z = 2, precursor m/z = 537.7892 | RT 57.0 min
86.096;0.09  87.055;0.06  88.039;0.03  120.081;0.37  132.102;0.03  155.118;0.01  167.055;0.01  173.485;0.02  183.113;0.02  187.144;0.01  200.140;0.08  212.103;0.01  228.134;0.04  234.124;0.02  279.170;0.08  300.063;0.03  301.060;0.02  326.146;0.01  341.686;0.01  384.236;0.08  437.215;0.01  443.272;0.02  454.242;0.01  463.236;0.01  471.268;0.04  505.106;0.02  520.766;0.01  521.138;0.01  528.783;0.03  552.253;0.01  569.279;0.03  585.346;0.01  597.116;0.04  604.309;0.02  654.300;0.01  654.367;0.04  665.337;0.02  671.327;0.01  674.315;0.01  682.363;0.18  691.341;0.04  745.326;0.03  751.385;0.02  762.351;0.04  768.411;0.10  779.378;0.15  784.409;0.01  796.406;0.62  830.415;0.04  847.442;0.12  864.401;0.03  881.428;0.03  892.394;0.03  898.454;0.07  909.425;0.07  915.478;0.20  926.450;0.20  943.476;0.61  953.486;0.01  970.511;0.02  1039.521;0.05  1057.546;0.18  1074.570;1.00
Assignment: NLRSPNNFL
Certainty: 99%
Modified residues: none; Chemical formula: C47H75N15O14; Calculated mass: 1073.5618 Da; Mass error: +1.9 ppm; Matched intensity: 82%; Cleavages seen: 6 of 8; From protein: G1/S-specific cyclin-D1 (CCND1, P24385); Residues: 216-224; Protein's organism: Homo sapiens; Measured neutral mass: 1073.564 Da; Order taken from the database: N1-L2, P5-N6
Assigned peaks: precursor+ = 1074.570, b_7+ = 796.406, b_8+ = 943.476, F immonium = 120.081, b_8-NH3+ = 926.450, a_8+ = 915.478, b_6+ = 682.363, b_7-NH3+ = 779.378, y_7+ = 847.442, a_7+ = 768.411, L/I immonium = 86.096, b_3+ = 384.236, a_2+ = 200.140, y_2+ = 279.170, a_1+ = 87.055, b_4+ = 471.268, a_6+ = 654.367, b_2+ = 228.134, y_6+ = 691.341, y_7-NH3+ = 830.415, y_1+ = 132.102, precursor-H2O++ = 528.783, b_6-NH3+ = 665.337, y_5+ = 604.309, a_4+ = 443.272, b_8-H2O++ = 463.236, internal PN = 212.103, y_6-NH3+ = 674.315, internal PNN = 326.146, b_4-NH3+ = 454.242, b_6++ = 341.686

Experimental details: The sample was taken from Homo sapiens. The sample: run type: fraction series; strain: SK-N-MC expressing HLA-A*02:01; material: cells; health: Ewing sarcoma; treatment: untreated; extract: HLA class I peptides (bb7.2 immunoprecipitation); fraction: 1. Digestion enzyme: none used. MS/MS acquired on Orbitrap Fusion.